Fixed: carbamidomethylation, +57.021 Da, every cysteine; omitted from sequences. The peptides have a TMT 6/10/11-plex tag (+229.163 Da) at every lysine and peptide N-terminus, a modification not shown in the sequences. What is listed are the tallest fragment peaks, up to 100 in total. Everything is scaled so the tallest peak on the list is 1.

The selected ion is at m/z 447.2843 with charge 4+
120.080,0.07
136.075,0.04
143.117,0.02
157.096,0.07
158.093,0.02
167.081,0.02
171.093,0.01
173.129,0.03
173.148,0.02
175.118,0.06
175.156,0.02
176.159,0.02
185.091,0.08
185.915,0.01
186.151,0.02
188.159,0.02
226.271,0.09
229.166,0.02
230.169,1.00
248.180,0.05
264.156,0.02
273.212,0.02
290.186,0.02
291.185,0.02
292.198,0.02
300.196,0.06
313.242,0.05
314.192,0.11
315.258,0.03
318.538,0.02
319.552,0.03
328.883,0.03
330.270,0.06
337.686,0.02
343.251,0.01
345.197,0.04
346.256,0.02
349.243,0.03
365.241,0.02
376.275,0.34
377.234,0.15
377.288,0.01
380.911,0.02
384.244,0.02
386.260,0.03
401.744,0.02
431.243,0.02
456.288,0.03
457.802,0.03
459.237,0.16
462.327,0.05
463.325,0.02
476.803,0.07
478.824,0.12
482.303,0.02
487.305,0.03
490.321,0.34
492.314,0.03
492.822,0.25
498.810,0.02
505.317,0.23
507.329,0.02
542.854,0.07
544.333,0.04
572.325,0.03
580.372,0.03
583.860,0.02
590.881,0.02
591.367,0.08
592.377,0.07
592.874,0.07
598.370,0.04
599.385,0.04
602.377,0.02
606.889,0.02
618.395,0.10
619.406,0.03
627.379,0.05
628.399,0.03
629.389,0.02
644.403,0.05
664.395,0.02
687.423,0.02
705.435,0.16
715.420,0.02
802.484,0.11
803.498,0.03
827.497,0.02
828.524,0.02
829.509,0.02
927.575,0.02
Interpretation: FLHKPSIEK
Reliability: 99%
Not ruled out: none close
Mods: only the fixed ones
Precursor error: -2.3 ppm
Bonds covered: 8 of 8
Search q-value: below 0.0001
Species: Homo sapiens
Precursor neutral mass: 1785.108 Da
Peaks accounted for: 120.080 (imm(F)), 230.169 (cleaved tag), 314.192 (b3^2+), 328.883 (b4^3+), 349.243 (a1), 376.275 (y1), 377.234 (b1), 401.744 (y5^2+), 462.327 (a2), 487.305 (y2-H2O), 490.321 (b2), 492.822 (b4^2+), 505.317 (y2), 580.372 (y6^2+), 592.377 (int. HKP), 599.385 (a3), 618.395 (y3), 627.379 (b3), 687.423 (y4-H2O), 705.435 (y4), 802.484 (y5)

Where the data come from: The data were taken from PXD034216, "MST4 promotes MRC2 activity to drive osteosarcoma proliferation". Material from Homo sapiens was analysed. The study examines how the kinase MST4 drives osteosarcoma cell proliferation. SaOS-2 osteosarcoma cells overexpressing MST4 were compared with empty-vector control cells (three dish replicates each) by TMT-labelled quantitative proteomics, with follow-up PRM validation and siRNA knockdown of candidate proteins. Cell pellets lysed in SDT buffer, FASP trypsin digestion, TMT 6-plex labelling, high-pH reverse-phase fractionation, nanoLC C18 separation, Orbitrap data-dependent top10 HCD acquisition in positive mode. Conditions of this sample: strain: SaOS-2; material: osteosarcoma cells; tmt mix: MST4 overexpression and empty vector control, three replicates each. Protease used: trypsin. Mass spectrometer: Orbitrap Fusion. Fragmentation method: HCD.